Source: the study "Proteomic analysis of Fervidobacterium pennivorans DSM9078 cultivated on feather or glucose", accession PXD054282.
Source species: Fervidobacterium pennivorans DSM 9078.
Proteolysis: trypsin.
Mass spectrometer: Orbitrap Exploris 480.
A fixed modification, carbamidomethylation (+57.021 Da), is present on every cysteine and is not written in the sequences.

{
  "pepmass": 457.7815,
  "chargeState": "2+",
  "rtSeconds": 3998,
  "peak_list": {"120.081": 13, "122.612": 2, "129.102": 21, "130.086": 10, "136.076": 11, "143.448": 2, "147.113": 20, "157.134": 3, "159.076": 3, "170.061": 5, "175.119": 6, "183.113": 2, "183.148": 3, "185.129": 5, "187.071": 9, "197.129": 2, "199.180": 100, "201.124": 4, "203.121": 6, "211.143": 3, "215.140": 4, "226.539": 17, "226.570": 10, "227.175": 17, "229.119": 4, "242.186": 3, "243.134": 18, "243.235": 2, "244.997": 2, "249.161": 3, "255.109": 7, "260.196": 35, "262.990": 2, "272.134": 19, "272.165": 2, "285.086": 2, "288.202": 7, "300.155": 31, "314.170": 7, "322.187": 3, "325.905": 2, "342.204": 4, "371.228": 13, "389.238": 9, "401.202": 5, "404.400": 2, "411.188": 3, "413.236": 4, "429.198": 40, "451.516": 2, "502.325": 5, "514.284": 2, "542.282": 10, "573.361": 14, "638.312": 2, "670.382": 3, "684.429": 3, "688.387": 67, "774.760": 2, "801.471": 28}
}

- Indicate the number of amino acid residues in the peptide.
  It has 8 residues.

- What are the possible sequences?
  LLDALEIK - 0.99

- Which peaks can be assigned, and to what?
  199.180 a(2), 688.387 y(6), 429.198 DALE internal, 260.196 y(2), 300.155 LDA internal, 801.471 y(7), 129.102 y(1)-H2O, 147.113 y(1), 243.134 LE internal, 227.175 b(2), 573.361 y(5), 371.228 y(3)-H2O, 130.086 y(1)-NH3, 187.071 DA internal, 389.238 y(3), 314.170 ALE internal, 185.129 AL internal, 502.325 y(4), 342.204 b(3), 215.140 LE-CO internal, 413.236 b(4), 201.124 LD-CO internal, 229.119 LD internal, 242.186 y(2)-H2O, 159.076 DA-CO internal, 670.382 y(6)-H2O, 157.134 AL-CO internal

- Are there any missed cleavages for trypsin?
  Zero.

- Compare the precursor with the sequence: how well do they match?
  Calc. m/z 457.7815, error 0.0 ppm.

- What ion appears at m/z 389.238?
  m/z 389.238 is identified as y(3), representing the last 3 residues (EIK), charge 1+.